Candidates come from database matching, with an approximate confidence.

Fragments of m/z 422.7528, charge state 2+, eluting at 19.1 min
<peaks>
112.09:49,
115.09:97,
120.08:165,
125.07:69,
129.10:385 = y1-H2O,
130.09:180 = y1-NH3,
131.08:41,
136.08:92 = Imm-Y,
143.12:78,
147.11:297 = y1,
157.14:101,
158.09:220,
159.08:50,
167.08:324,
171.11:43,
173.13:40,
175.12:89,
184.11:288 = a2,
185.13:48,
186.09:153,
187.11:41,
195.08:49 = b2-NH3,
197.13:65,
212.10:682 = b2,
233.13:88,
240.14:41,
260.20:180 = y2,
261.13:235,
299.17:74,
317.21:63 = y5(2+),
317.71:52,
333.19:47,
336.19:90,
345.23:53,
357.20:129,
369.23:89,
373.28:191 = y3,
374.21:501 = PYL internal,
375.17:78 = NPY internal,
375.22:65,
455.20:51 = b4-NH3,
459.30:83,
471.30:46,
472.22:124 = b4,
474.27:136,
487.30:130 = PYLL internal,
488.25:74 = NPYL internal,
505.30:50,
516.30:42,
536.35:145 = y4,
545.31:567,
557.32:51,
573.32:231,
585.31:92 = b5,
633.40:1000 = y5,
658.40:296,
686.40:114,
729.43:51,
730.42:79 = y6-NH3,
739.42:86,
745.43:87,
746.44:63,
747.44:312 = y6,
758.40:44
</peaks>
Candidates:
- PNPYLLK, 99%
Mods: none; Chemical formula: C41H65N9O10; Explained intensity: 52%; Bond coverage: 6 of 6; Source protein: Diaminopimelate decarboxylase (lysA, A0A8S0XAF5); Precursor neutral mass: 843.491 Da; Peptide ends: one end was not made by the enzyme; Order not fixed by the main ion series: none

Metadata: The biological source of the sample is Acididesulfobacillus acetoxydans. Conditions of this sample: strain: DSM 29876; material: cells; medium: anoxic basal medium with glycerol and yeast extract; time: mid-exponential phase; treatment: sulfate as electron acceptor (20 mM sulfate). enzyme=trypsin. The spectra come from Orbitrap Exploris 480, and fragmentation was by HCD.